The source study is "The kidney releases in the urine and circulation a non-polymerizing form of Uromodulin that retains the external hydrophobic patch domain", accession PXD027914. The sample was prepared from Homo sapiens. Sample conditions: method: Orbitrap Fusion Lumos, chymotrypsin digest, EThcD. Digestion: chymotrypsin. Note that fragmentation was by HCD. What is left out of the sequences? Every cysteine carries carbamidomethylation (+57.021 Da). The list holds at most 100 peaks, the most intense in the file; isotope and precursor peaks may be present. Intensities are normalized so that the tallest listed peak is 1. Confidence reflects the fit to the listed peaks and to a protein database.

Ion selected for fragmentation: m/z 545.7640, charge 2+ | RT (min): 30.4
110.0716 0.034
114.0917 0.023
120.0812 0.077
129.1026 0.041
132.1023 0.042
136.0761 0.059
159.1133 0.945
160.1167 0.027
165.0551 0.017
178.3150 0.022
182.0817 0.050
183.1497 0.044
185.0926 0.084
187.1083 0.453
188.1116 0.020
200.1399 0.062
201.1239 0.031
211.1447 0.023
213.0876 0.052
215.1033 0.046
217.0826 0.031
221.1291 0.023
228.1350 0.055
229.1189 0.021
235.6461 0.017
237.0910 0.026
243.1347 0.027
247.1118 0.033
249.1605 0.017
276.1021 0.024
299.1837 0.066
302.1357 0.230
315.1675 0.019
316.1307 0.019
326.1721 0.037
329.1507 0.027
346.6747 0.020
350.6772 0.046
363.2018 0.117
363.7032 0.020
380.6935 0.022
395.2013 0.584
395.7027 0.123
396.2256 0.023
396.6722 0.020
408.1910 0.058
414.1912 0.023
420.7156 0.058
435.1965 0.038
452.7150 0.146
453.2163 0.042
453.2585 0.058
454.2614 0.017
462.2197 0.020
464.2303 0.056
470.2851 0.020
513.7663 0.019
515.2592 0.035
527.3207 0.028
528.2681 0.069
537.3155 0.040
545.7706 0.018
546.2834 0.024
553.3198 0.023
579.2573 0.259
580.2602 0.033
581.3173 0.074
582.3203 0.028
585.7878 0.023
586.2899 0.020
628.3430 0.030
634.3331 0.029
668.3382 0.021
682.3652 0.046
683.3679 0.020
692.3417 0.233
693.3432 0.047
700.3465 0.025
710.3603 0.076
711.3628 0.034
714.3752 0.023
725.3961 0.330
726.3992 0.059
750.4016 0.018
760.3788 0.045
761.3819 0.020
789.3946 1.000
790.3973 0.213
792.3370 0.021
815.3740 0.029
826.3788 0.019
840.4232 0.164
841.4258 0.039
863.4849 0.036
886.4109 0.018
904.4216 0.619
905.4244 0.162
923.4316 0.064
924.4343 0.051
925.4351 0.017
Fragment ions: y2 237.0910 | y4 464.2303 | y5 579.2573 | y6 692.3417 | y6^2+ 346.6747 | y7 789.3946 | y7^2+ 395.2013 | y8 904.4216 | y8^2+ 452.7150 | b2 187.1083 | b3 302.1357 | y5-CH4SO 515.2592 | y6-CH4SO 628.3430 | y7-CH4SO 725.3961 | y7-CH4SO^2+ 363.2018 | y8-CH4SO 840.4232 | y8-H2O 886.4109 | y8-CH4SO^2+ 420.7156 | a2 159.1133 | p-CH4SO^2+ 513.7663 | internal PL-CO 183.1497 | internal DP-CO 185.0926 | internal LD-CO 201.1239 | internal PL 211.1447 | internal DP 213.0876 | internal VD 215.1033 | internal LD 229.1189 | internal DPL 326.1721 | internal PLDRAM[+15.9949] 700.3465 | a2 13C 160.1167 | b2 13C 188.1116 | y7-CH4SO^2+ 13C 363.7032 | y7^2+ 13C 395.7027 | y8^2+ 13C 453.2163 | y5 13C 580.2602 | y6 13C 693.3432 | y7-CH4SO 13C 726.3992 | y7 13C 790.3973 | y8-CH4SO 13C 841.4258 | y8 13C 905.4244
Call: SVDPLDRAM[+15.9949]A, 99%
Formula: C44H75N13O17S | Mass error: +0.9 ppm | Explained intensity: 76% | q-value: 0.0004 | Protein: Gelsolin (GSN, P06396) | Position in protein: 769-778 | Organism: Homo sapiens | Observed mass: 1089.513 Da | Cleavage: one end was not made by the enzyme | Stretches of unproven order: S1-V2, R7-A8, M9-A10